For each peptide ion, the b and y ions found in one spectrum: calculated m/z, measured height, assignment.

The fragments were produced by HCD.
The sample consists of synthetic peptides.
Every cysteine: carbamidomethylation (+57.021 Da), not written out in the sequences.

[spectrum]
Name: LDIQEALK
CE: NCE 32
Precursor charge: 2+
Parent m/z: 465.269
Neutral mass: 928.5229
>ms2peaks
147.1128 | 303 y1; 229.1183 | 664 b2; 260.1969 | 267 y2; 294.6712 | 8 y5^2+; 331.2340 | 407 y3; 342.2024 | 50 b3
351.2133 | 122 y6^2+; 460.2766 | 505 y4; 588.3351 | 570 y5; 599.3035 | 32 b5; 670.3406 | 67 b6; 701.4192 | 907 y6
816.4462 | 999 y7

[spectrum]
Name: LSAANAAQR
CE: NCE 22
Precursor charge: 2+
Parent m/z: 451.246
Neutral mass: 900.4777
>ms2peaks
175.1190 | 159 y1; 201.1234 | 722 b2; 272.1605 | 209 b3; 303.1775 | 119 y2; 343.1976 | 231 b4; 351.1881 | 339 y7^2+
374.2146 | 422 y3; 394.7041 | 176 y8^2+; 559.2947 | 746 y5; 630.3318 | 592 y6; 701.3689 | 999 y7; 788.4009 | 441 y8

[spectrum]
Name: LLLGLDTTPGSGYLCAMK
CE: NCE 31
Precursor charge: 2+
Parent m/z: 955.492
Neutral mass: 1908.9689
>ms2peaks
147.1128 | 53 y1; 227.1754 | 278 b2; 278.1533 | 39 y2; 340.2595 | 44 b3; 349.1904 | 42 y3; 397.2809 | 193 b4
509.2210 | 125 y4; 510.3650 | 40 b5; 542.2517 | 34 y10^2+; 622.3051 | 90 y5; 625.3920 | 37 b6; 842.3899 | 94 y7
842.4077 | 94 y16^2+; 929.4219 | 44 y8; 986.4434 | 46 y9; 1083.4962 | 999 y10; 1184.5438 | 150 y11; 1285.5916 | 158 y12
1400.6184 | 181 y13; 1513.7025 | 51 y14; 1570.7240 | 99 y15; 1683.8081 | 23 y16